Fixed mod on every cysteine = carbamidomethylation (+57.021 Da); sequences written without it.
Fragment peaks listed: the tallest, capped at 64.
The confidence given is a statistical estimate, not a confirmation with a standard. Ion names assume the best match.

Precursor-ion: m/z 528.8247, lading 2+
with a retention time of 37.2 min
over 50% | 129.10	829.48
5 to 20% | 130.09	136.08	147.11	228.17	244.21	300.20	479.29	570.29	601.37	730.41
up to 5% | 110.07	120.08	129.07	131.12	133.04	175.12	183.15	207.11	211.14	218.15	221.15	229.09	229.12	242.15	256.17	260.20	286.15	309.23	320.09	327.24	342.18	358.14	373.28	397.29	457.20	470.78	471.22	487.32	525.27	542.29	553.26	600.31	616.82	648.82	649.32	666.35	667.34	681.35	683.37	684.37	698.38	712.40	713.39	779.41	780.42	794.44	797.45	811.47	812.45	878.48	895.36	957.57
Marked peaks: y1 = 147.11, y2 = 260.20, y3 = 373.28, y4 = 487.32, y5 = 601.37, y6 = 730.41, y7 = 829.48, y8 = 957.57, y8(2+) = 479.29, b2 = 228.17, b3 = 327.24, b6 = 684.37, b7 = 797.45, y1-18 = 129.10, y1-17 = 130.09, y6-18 = 712.40, y7-18 = 811.47, y7-17 = 812.45, y8-17(2+) = 470.78, b2-17 = 211.14, b3-18 = 309.23, b6-17 = 667.34, b7-17 = 780.42, int(NN) = 229.09, int(VE) = 229.12, int(NNL) = 342.18, int(ENN) = 358.14, int(VENN) = 457.20, int(ENNL) = 471.22
Best hit: VKVENNLLK, 0.99
Formula: C47H85N13O14 | Mass error: +0.9 ppm | Intensity explained: 75% | Bonds covered: 8 of 8 | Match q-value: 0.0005 | Measured neutral mass: 1055.635 Da | Order not fixed by the main ion series: none

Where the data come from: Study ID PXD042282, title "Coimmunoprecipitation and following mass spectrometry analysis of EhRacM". The analysed material came from Entamoeba histolytica HM-1:IMSS. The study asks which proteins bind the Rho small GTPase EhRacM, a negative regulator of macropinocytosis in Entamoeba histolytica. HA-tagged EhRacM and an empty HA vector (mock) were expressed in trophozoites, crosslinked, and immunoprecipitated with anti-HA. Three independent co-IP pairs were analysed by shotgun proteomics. The proteins had been digested by trypsin. The instrument was Orbitrap Fusion Lumos.